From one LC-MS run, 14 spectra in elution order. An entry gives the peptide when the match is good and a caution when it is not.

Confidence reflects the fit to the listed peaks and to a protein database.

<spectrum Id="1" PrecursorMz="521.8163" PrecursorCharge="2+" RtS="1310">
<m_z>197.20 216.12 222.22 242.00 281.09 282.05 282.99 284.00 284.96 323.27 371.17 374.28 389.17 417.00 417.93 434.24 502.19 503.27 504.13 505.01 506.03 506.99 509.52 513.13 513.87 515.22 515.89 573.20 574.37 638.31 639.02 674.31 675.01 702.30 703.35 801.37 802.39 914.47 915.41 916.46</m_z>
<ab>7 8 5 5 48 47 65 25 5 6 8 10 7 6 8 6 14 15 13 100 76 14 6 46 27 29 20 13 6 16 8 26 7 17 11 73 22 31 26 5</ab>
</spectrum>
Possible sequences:
1. KIVEALNAGK (prob. 98%)
Bonds covered: 6 of 9
Peak annotations:
m/z 389.17: y4
m/z 502.19: y5
m/z 573.20: y6
m/z 702.30: y7
m/z 801.37: y8
m/z 914.47: y9
m/z 242.00: b2
m/z 371.17: y4-H2O
m/z 323.27: b3-H2O
m/z 513.13: precursor-H2O^2
m/z 574.37: y6 M+1
m/z 802.39: y8 M+1

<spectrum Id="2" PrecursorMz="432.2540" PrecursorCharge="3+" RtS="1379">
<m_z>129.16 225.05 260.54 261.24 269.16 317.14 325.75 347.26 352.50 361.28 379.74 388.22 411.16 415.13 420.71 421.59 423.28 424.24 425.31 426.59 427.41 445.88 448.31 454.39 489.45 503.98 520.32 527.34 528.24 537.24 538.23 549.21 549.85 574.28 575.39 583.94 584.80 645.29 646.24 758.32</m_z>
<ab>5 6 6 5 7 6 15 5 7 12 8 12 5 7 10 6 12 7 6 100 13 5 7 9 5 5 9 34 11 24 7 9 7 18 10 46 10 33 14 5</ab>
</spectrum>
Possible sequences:
1. KISAHIAADVAAK (prob. 95%)
Bonds covered: 8 of 12
Peak annotations:
m/z 388.22: y4
m/z 574.28: y6
m/z 645.29: y7
m/z 758.32: y8
m/z 379.74: y8^2
m/z 448.31: y9^2
m/z 527.34: y11^2
m/z 583.94: y12^2
m/z 537.24: b5
m/z 269.16: b5^2
m/z 325.75: b6^2
m/z 361.28: b7^2
m/z 454.39: b9^2
m/z 503.98: b10^2
m/z 129.16: y1-H2O
m/z 225.05: b2-NH3
m/z 520.32: b5-NH3
m/z 426.59: precursor-H2O^3
m/z 538.23: b5 M+1
m/z 646.24: y7 M+1

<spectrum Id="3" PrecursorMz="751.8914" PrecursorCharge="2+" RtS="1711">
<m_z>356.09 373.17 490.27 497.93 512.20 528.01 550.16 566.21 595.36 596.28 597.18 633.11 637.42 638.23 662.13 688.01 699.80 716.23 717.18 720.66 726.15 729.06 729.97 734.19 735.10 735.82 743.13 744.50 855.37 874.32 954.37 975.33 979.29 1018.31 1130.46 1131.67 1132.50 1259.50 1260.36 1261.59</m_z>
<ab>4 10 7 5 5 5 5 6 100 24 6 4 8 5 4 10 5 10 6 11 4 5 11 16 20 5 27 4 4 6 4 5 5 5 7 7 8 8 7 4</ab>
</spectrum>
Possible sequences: unknown

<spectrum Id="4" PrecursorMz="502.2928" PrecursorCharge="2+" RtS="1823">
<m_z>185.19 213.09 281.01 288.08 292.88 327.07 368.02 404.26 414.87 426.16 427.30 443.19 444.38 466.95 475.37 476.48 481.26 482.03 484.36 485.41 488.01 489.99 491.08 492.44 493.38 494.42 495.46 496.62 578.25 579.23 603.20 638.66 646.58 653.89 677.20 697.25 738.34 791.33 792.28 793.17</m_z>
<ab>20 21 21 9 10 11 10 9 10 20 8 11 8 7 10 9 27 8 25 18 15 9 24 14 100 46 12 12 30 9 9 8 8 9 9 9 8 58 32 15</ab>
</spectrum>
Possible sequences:
1. IVNVSSSLGK (prob. 90%)
Bonds covered: 5 of 9
Peak annotations:
m/z 404.26: y4
m/z 491.08: y5
m/z 578.25: y6
m/z 677.20: y7
m/z 791.33: y8
m/z 213.09: b2
m/z 327.07: b3
m/z 426.16: b4
m/z 493.38: precursor-H2O^2
m/z 427.30: b4 M+1
m/z 579.23: y6 M+1
m/z 792.28: y8 M+1

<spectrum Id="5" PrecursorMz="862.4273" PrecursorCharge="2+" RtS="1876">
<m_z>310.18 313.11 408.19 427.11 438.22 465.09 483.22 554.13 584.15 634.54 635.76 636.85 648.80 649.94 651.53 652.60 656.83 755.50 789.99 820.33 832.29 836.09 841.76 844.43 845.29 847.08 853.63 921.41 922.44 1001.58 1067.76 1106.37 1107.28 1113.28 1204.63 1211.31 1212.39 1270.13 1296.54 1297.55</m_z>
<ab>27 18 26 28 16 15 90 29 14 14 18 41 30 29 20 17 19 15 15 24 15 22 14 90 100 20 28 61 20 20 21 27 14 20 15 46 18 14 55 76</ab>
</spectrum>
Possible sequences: not identified

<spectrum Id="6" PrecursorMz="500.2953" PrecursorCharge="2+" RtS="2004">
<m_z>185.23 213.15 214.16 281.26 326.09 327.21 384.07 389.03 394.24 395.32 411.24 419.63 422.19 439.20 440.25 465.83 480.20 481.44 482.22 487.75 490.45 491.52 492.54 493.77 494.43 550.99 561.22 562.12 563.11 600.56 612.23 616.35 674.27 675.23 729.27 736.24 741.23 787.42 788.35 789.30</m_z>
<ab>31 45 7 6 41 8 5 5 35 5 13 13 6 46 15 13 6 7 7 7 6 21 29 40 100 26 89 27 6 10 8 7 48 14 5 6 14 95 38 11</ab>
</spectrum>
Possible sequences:
1. VIILGDGNAK (prob. 80%)
Peak annotations:
m/z 389.03: y4
m/z 561.22: y6
m/z 281.26: y6^2
m/z 674.27: y7
m/z 787.42: y8
m/z 394.24: y8^2
m/z 213.15: b2
m/z 326.09: b3
m/z 439.20: b4
m/z 185.23: a2
m/z 411.24: a4
m/z 491.52: precursor-H2O^2
m/z 440.25: b4 M+1
m/z 562.12: y6 M+1
m/z 675.23: y7 M+1
m/z 788.35: y8 M+1

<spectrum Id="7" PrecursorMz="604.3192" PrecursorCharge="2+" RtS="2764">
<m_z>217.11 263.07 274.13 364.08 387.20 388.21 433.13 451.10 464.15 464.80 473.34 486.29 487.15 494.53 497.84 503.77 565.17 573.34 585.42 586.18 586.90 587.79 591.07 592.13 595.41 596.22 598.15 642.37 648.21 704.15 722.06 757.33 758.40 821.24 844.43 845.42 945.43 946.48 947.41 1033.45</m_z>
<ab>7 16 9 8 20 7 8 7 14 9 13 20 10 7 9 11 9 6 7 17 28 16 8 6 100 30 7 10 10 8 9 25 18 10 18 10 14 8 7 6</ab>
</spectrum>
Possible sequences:
1. SEFTASVPLTR (prob. 85%)
Bonds covered: 5 of 10
Peak annotations:
m/z 486.29: y4
m/z 585.42: y5
m/z 844.43: y8
m/z 217.11: b2
m/z 364.08: b3
m/z 722.06: b7
m/z 1033.45: b10
m/z 704.15: b7-H2O
m/z 595.41: precursor-H2O^2
m/z 845.42: y8 M+1

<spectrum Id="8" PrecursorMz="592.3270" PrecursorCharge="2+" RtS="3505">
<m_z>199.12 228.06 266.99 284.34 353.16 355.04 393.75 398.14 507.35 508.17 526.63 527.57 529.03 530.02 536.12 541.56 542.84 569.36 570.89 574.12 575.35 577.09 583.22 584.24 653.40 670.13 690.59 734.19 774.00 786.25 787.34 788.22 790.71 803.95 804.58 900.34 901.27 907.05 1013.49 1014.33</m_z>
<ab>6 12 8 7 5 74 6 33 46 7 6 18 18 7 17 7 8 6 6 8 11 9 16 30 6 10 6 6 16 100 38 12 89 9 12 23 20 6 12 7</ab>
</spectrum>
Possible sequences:
1. VALNPDQWLK (prob. 85%)
Bonds covered: 5 of 9
Peak annotations:
m/z 574.12: y4
m/z 786.25: y6
m/z 393.75: y6^2
m/z 900.34: y7
m/z 1013.49: y8
m/z 507.35: y8^2
m/z 542.84: y9^2
m/z 398.14: b4
m/z 583.22: precursor-H2O^2
m/z 584.24: precursor-NH3^2
m/z 787.34: y6 M+1
m/z 1014.33: y8 M+1

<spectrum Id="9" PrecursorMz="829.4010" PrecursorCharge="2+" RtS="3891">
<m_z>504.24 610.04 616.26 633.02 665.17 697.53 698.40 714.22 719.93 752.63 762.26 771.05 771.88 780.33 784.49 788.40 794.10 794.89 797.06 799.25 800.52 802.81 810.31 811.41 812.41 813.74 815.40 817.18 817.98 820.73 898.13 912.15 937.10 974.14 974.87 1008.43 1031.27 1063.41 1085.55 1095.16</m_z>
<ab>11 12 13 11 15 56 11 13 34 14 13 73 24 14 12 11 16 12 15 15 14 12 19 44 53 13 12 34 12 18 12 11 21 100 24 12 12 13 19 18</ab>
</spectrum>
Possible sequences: no confident match

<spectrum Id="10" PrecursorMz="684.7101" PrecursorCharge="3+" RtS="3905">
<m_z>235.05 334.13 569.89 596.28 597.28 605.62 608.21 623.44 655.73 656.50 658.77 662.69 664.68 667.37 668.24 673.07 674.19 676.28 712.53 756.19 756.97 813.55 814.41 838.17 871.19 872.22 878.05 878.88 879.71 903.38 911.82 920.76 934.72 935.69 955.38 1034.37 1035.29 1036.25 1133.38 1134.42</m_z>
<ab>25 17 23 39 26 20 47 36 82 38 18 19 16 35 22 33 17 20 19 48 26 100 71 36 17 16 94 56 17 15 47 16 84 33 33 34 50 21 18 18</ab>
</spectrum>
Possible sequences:
1. SPLEDSTLAGMLLKPQPVR (prob. 90%)
Bonds covered: 10 of 18
Peak annotations:
m/z 596.28: y5
m/z 569.89: y10^2
m/z 605.62: y11^2
m/z 712.53: y13^2
m/z 756.19: y14^2
m/z 813.55: y15^2
m/z 878.05: y16^2
m/z 934.72: y17^2
m/z 623.44: y17^3
m/z 608.21: b12^2
m/z 664.68: b13^2
m/z 655.73: y18^3 or b13-H2O^2

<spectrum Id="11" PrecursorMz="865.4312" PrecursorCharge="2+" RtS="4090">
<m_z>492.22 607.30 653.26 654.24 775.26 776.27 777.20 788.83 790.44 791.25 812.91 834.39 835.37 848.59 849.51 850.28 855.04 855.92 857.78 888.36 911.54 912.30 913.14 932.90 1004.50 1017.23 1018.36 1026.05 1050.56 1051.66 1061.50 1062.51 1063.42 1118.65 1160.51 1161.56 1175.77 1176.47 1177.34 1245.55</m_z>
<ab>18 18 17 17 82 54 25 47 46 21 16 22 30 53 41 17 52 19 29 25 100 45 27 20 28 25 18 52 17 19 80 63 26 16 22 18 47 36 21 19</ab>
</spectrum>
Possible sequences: no confident match

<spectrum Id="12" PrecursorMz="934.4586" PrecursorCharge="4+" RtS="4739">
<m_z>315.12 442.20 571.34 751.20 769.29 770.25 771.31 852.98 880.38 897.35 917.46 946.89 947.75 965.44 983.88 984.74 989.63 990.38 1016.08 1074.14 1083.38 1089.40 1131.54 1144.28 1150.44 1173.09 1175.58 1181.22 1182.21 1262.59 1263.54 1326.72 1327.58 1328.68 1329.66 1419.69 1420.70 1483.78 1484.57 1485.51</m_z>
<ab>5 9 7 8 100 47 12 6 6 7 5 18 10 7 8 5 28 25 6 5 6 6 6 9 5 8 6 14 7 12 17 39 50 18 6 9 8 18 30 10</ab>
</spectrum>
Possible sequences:
1. TAIWFWMTPQPPKPSC[+57.0215]HDVMIGAWQPTPADIR (prob. 90%)
Bonds covered: 6 of 31
Peak annotations:
m/z 571.34: y5
m/z 769.29: y7
m/z 897.35: y8
m/z 1083.38: y9
m/z 983.88: y17^2
m/z 965.44: b16^2
m/z 1326.72: b23^2
m/z 1419.69: b24^2
m/z 946.89: b24^3
m/z 1483.78: b25^2
m/z 989.63: b25^3
m/z 751.20: y7-H2O
m/z 880.38: y8-NH3
m/z 1262.59: b10 or b21^2
m/z 770.25: y7 M+1

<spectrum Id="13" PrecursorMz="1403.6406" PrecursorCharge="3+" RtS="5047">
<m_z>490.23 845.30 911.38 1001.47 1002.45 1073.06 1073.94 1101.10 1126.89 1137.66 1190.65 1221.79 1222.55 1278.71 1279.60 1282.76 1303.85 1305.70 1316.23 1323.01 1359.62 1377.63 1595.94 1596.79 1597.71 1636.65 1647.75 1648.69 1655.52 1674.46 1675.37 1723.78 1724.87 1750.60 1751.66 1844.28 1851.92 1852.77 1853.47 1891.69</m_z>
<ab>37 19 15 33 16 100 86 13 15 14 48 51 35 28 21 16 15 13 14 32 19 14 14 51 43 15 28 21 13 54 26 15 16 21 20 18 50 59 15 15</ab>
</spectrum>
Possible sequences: not identified

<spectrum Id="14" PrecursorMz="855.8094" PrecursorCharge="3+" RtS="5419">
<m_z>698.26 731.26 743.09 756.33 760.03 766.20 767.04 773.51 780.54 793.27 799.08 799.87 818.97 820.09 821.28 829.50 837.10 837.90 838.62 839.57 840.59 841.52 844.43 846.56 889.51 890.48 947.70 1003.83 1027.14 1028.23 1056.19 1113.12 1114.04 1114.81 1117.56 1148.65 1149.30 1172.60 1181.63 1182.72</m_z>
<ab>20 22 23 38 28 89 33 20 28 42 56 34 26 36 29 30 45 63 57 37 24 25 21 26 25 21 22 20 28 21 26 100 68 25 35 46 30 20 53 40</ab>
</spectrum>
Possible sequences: no peptide assigned

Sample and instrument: The protease here was trypsin. Acquired with CID fragmentation. Expect fragment mass errors of up to 0.5 m/z.